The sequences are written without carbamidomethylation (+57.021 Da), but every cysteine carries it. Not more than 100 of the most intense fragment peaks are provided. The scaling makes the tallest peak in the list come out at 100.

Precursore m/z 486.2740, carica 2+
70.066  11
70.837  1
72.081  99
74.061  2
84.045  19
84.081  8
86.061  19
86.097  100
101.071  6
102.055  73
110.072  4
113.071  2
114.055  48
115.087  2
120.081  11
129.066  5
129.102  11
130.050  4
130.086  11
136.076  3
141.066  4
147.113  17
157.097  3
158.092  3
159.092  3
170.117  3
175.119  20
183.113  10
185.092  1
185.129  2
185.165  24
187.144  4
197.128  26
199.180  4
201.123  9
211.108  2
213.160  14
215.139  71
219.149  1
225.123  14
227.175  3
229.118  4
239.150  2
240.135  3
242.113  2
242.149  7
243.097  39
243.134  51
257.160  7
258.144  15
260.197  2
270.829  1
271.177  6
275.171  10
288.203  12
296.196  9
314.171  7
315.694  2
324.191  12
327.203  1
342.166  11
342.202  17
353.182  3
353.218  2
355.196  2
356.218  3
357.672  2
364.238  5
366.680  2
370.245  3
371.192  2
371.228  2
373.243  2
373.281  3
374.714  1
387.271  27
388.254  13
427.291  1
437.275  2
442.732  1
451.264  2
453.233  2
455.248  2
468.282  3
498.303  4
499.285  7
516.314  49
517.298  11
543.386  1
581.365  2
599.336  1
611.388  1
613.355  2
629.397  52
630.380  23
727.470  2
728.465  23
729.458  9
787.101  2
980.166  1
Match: [Acetyl]-AEVIELQK
Estimated confidence: confident
Close rivals: n/a
Modifications: acetylation on the N-terminus
Matched intensity: 52%
Bonds covered: 7 of 7
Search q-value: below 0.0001
Source protein: SAP domain-containing protein (sarnp, A0A8C4EY51)
Neutral mass: 970.533 Da
Peak identities: 147.11 y1 | 275.17 y2 | 388.25 y3 | 517.30 y4 | 630.38 y5 | 315.69 y5++ | 729.46 y6 | 114.06 b1 | 243.10 b2 | 342.17 b3 | 455.25 b4 | 129.10 y1-H2O | 130.09 y1-NH3 | 257.16 y2-H2O | 258.14 y2-NH3 | 370.25 y3-H2O | 371.23 y3-NH3 | 499.29 y4-H2O | 613.36 y5-NH3 | 356.22 y6-H2O++ | 86.06 a1 | 314.17 a3 | 324.19 EVI-H2O internal | 342.20 EVI internal | 353.18 ELQ-H2O internal | 371.19 ELQ internal | 72.08 Imm-V | 84.05 Imm-E-H2O | 84.08 Imm-K-NH3 | 86.10 Imm-L/I | 101.07 Imm-Q | 102.06 Imm-E

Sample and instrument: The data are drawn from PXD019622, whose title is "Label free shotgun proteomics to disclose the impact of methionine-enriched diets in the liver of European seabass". The sample comes from Dicentrarchus labrax. Conditions of this sample: material: liver; time: 85 days of feeding. The protease here was trypsin. Measurements were performed with Q Exactive as the instrument.